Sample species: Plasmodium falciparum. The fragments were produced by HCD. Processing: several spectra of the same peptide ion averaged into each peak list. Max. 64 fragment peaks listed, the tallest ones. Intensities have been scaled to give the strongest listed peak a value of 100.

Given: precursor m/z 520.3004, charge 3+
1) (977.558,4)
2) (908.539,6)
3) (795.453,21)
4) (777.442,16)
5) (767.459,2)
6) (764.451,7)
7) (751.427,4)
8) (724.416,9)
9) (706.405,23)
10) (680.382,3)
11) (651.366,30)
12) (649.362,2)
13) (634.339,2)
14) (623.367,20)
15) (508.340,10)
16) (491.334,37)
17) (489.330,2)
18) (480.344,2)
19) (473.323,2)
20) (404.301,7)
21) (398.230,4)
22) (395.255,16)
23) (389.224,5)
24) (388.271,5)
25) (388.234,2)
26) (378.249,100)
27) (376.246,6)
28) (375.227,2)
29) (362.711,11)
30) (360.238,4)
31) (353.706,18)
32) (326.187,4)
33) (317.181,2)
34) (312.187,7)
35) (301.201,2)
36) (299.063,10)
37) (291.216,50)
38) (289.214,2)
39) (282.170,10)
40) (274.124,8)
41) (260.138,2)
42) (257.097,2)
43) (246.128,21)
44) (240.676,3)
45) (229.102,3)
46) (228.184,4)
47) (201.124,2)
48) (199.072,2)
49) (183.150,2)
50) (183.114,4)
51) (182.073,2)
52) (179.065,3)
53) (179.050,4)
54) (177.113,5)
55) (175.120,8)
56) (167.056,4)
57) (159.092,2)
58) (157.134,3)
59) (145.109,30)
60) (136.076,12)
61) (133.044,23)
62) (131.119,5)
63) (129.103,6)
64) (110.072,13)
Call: [iTRAQ4plex]-HLLDTALC[Carbamidomethyl]ISK[iTRAQ4plex]
Reliability: 0.99
Alternative assignments: none
Calculated mass: 1557.8792 Da; Explained intensity: 81%
Ions assigned: 110.072 Imm-H, 133.044 Imm-C(cam), 145.109 cleaved tag, 183.114 int(IS-H2O), 201.124 int(IS), 246.128 int(LC[Carbamidomethyl]-CO), 274.124 int(LC[Carbamidomethyl]), 282.170 b1, 291.216 y1, 312.187 b4++, 317.181 y4-H2O++, 326.187 y4++, 353.706 b5-H2O++, 360.238 y2-H2O, 362.711 b5++, 378.249 y2, 389.224 b6-H2O++, 395.255 b2, 398.230 b6++, 473.323 y3-H2O, 480.344 a3, 491.334 y3, 508.340 b3, 623.367 b4, 634.339 y4-NH3, 651.366 y4, 706.405 b5-H2O, 724.416 b5, 764.451 y5, 767.459 a6, 777.442 b6-H2O, 795.453 b6, 908.539 b7